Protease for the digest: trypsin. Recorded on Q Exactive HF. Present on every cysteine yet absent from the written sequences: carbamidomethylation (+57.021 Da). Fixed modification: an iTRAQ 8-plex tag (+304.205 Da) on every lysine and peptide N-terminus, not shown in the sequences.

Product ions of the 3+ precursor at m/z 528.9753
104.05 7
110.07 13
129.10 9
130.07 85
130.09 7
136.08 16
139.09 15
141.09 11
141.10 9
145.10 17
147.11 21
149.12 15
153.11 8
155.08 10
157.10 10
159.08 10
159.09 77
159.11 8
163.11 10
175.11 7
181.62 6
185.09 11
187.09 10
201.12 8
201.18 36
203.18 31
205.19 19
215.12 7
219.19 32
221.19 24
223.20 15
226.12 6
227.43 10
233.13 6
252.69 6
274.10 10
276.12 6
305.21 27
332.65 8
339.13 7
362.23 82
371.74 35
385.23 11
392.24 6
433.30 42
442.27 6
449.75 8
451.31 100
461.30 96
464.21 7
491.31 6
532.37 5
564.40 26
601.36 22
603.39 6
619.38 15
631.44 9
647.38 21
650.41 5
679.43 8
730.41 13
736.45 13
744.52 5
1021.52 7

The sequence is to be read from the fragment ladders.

The precursor at m/z 528.9753 with charge 3+ has a neutral mass of 1583.904 Da.

In the y series, reading runs from the C-terminus and begins at water plus a proton (19.018):
y1 451.31: +432.29 = K(+304.21)
y2 564.40: +113.09 = L/I
y3 679.43: +115.03 = D
y4 736.45: +57.02 = G
Subtract the last y ion from the whole peptide (MH+): 848.46 = a gap of unknown composition

From a start of one proton (1.007), the b ions read from the N-terminal end:
b1 362.23: +361.22 = G with the terminal +304.21
b2 461.30: +99.07 = V
b3 647.38: +186.08 = W
b? 1021.52: +374.14 = a gap of unknown composition
Interval from the last b ion to the full peptide (MH+ less H2O): 545.38 = maybe K(+304.21) + L/I; order not shown

b 647.38 plus y 736.45 differs from the neutral mass plus two protons by 202.09 = maybe A + M, or T + T; order not shown

Reading, N- to C-terminus: GVW[202.09]GDLK (unresolved stretches are given as masses). Each L may be isoleucine.

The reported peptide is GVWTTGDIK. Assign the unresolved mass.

202.09: TT, 202.095 by calculation
Its calculated mass is 1583.913 Da, and the precursor gives 1583.904.

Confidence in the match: 0.99
Peak annotations: 451.31 [y1], 564.40 [y2], 679.43 [y3], 736.45 [y4], 362.23 [b1], 461.30 [b2], 647.38 [b3], 1021.52 [b7], 730.41 [b4-H2O], 433.30 [a2], 619.38 [a3], 159.08 [internal TG], 159.09 [Imm-W], 305.21 [intact tag]